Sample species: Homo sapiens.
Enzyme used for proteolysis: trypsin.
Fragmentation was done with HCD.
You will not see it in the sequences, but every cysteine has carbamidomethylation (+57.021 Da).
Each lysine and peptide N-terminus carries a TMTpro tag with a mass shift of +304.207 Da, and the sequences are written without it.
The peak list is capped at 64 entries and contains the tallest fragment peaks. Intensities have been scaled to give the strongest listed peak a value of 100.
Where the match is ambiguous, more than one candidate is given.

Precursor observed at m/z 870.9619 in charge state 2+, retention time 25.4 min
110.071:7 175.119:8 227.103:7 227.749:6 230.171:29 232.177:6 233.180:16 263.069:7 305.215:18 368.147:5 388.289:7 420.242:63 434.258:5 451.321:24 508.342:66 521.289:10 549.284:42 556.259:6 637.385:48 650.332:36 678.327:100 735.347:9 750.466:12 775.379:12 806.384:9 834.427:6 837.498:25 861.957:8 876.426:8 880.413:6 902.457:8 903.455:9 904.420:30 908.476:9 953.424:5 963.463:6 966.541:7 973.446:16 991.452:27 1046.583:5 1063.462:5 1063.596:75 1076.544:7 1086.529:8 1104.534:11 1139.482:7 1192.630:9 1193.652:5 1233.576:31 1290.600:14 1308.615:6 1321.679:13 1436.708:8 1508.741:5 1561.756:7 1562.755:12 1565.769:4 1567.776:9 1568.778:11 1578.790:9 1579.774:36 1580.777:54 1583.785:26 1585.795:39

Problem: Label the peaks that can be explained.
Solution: 227.10 (internal EP), 305.22 (whole tag), 420.24 (b1), 451.32 (y1), 508.34 (y2), 521.29 (a2), 549.28 (b2), 556.26 (internal PESIE), 637.39 (y3), 650.33 (a3), 678.33 (b3), 750.47 (y4), 775.38 (b4), 837.50 (y5), 861.96 (precursor-18^2+), 876.43 (a5), 904.42 (b5), 963.46 (a6), 966.54 (y6), 973.45 (b6-18), 991.45 (b6), 1063.60 (y7), 1076.54 (a7), 1086.53 (b7-18), 1104.53 (b7), 1192.63 (y8), 1233.58 (b8), 1290.60 (b9), 1321.68 (y9)

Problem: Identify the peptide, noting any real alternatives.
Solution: DEEPESIEGK 0.99

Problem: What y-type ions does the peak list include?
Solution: y1, y2, y3, y4, y5, y6, y7, y8 and y9.

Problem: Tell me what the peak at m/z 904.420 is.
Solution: m/z 904.420 is assigned as b5, that is, the first 5 residues (DEEPE), charge 1+.

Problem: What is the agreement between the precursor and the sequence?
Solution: Against the calculated m/z of 870.9610, the error is +1.0 ppm.

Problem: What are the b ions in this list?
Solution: b1, b2, b3, b4, b5, b6, b7, b8 and b9.